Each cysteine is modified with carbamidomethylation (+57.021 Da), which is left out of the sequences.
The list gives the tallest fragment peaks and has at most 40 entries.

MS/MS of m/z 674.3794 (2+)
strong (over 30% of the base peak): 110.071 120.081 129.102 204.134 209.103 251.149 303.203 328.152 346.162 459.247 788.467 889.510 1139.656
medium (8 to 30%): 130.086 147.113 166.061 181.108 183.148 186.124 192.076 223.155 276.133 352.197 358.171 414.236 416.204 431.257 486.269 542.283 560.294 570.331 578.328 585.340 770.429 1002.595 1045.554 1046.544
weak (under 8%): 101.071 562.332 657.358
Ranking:
  AHHLTPIFQVGK	confident
PTMs: none; Chemical formula: C63H98N18O15; Monoisotopic mass: 1346.7459 Da; Precursor mass error: -1.2 ppm; Matched intensity: 90%; Bond coverage: 9 of 11; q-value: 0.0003; Precursor neutral mass: 1346.744 Da
Peaks accounted for: immonium Q 101.071; immonium H 110.071; immonium F 120.081; y1-H2O 129.102; y1-NH3 130.086; y1 147.113; a2 181.108; y2-H2O 186.124; y2 204.134; b2 209.103; int. HL-CO 223.155; int. HL 251.149; int. FQ 276.133; y3 303.203; b3-H2O 328.152; b3 346.162; int. HLT 352.197; y4-NH3 414.236; y4 431.257; b4 459.247; int. PIFQ 486.269; b5-H2O 542.283; b5 560.294; y10²⁺ 570.331; y5 578.328; int. PIFQV 585.340; b7 770.429; y7 788.467; y8 889.510; y9 1002.595; b9 1045.554; y10 1139.656

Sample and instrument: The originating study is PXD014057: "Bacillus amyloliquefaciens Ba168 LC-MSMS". The sample derives from Bacillus amyloliquefaciens. Shotgun proteomic profiling of the secreted proteins of the biocontrol strain Bacillus amyloliquefaciens Ba168 to identify antimicrobial proteins active against apple blue mold (Penicillium expansum). A single culture supernatant protein sample was analysed; no comparative groups. Sample conditions: strain: Ba168 (CGMCC 6462); material: culture supernatant proteins; medium: inorganic nitrogen medium (glucose, ammonium sulfate); time: 72 h; extract: ammonium sulfate precipitate, tryptic digest. Proteolysis: trypsin. Acquired on Q Exactive.